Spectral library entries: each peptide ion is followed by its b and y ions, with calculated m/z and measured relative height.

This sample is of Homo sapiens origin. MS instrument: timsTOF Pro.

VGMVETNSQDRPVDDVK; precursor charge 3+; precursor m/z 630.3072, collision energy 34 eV
1272.618 ... 128 <y11>
1158.575 ... 214 <y10>
943.484 ... 80 <y8>
895.423 ... 353 <y16++>
866.912 ... 408 <y15++>
828.457 ... 429 <y7>
801.392 ... 653 <y14++>
751.858 ... 608 <y13++>
687.336 ... 999 <y12++>
657.809 ... 290 <b12++>
636.813 ... 228 <y11++>
288.138 ... 401 <b3>
246.181 ... 418 <y2>

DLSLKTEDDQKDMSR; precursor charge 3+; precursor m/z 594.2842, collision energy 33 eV
1224.516 ... 69 <y10>
1123.468 ... 366 <y9>
1017.474 ... 465 <b9>
902.447 ... 625 <b8>
879.399 ... 633 <y7>
787.420 ... 458 <b7>
776.867 ... 946 <y13++>
764.372 ... 389 <y6>
676.809 ... 770 <y11++>
637.317 ... 183 <b11++>
636.313 ... 915 <y5>
612.762 ... 145 <y10++>
508.218 ... 351 <y4>
497.717 ... 999 <y8++>
440.203 ... 625 <y7++>
393.191 ... 366 <y3>
382.690 ... 808 <y6++>
318.660 ... 282 <y5++>
316.150 ... 420 <b3>

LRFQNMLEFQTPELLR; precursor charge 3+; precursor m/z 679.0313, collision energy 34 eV
1307.656 ... 658 <b10>
1132.600 ... 287 <y9>
1032.530 ... 54 <b8>
1003.557 ... 562 <y8>
903.487 ... 688 <b7>
856.489 ... 449 <y7>
790.403 ... 604 <b6>
728.430 ... 557 <y6>
659.362 ... 610 <b5>
627.382 ... 353 <y5>
545.319 ... 700 <b4>
530.330 ... 377 <y4>
516.768 ... 951 <b8++>
401.287 ... 305 <y3>
314.195 ... 999 <y5++>

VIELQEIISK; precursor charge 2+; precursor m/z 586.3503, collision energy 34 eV
1072.625 ... 363 <y9>
959.541 ... 759 <y8>
830.498 ... 999 <y7>
717.414 ... 751 <y6>
712.388 ... 330 <b6>
589.356 ... 545 <y5>
460.313 ... 603 <y4>
455.286 ... 74 <b4>
342.202 ... 652 <b3>

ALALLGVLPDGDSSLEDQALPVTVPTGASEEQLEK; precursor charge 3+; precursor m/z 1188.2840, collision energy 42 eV
1584.812 ... 464 <y15>
1406.672 ... 437 <y27++>
1388.690 ... 651 <y13>
1309.700 ... 178 <b14>
1287.643 ... 812 <y12>
1188.574 ... 366 <y11>
1091.521 ... 455 <y10>
1006.513 ... 687 <y19++>
933.452 ... 482 <y8>
849.451 ... 999 <y16++>
792.909 ... 785 <y15++>
751.508 ... 357 <b8>
694.849 ... 776 <y13++>
644.325 ... 732 <y12++>
638.424 ... 999 <b7>
594.791 ... 696 <y11++>

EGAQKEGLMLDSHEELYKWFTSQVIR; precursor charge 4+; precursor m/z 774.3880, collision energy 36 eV
1291.141 ... 310 <y21++>
1259.594 ... 221 <b12>
1226.620 ... 179 <y20++>
1172.562 ... 168 <b11>
1036.557 ... 252 <y8>
1029.994 ... 258 <b18++>
965.946 ... 379 <b17++>
961.992 ... 526 <y15++>
918.476 ... 583 <y14++>
850.478 ... 300 <y7>
849.946 ... 405 <y13++>
763.351 ... 694 <b14++>
703.410 ... 405 <y6>
700.326 ... 426 <b7>
664.362 ... 657 <y10++>
602.362 ... 510 <y5>
586.784 ... 589 <b11++>
518.782 ... 999 <y8++>
515.330 ... 583 <y4>
514.262 ... 294 <b5>
387.271 ... 505 <y3>
386.167 ... 405 <b4>

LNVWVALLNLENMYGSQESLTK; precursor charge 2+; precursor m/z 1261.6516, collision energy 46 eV
1265.725 ... 98 <b11>
1257.578 ... 98 <y11>
1143.535 ... 597 <y10>
1136.683 ... 879 <b10>
1012.495 ... 554 <y9>
909.556 ... 999 <b8>
849.431 ... 315 <y8>
796.472 ... 858 <b7>
705.378 ... 456 <y6>
683.388 ... 815 <b6>
612.350 ... 413 <b5>
577.319 ... 956 <y5>
448.277 ... 489 <y4>
327.203 ... 500 <b3>
248.160 ... 608 <y2>

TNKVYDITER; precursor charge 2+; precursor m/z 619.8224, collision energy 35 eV
1023.547 ... 634 <y8>
935.483 ... 451 <b8>
895.452 ... 999 <y7>
796.384 ... 970 <y6>
633.320 ... 817 <y5>
518.293 ... 817 <y4>
443.261 ... 432 <b4>
405.209 ... 86 <y3>

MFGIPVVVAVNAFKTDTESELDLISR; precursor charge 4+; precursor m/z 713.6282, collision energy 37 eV
914.517 ... 478 <b9>
843.480 ... 726 <b8>
744.411 ... 546 <b7>
716.430 ... 384 <y6>
603.346 ... 171 <y5>
449.222 ... 999 <b4>
375.235 ... 717 <y3>
262.151 ... 521 <y2>

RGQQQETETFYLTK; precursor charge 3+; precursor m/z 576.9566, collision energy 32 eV
1002.514 ... 445 <y8>
901.467 ... 521 <y7>
772.424 ... 521 <y6>
727.348 ... 999 <b6>
671.376 ... 250 <y5>
598.306 ... 554 <b5>
524.308 ... 815 <y4>
470.247 ... 977 <b4>
361.245 ... 912 <y3>
342.188 ... 890 <b3>

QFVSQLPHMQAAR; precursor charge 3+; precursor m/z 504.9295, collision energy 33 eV
1138.579 ... 446 <y10>
923.488 ... 651 <y8>
810.404 ... 874 <y7>
713.351 ... 731 <y6>
576.292 ... 669 <y5>
462.248 ... 999 <y8++>
445.252 ... 606 <y4>

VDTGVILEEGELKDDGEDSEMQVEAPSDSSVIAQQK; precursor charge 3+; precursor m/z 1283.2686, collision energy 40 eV
1688.783 ... 630 <y31++>
1359.675 ... 999 <y13>
1353.624 ... 123 <y25++>
1345.105 ... 931 <b25++>
1309.587 ... 835 <b24++>
1159.595 ... 780 <y11>
1062.543 ... 848 <y10>
773.452 ... 766 <y7>
585.324 ... 931 <b6>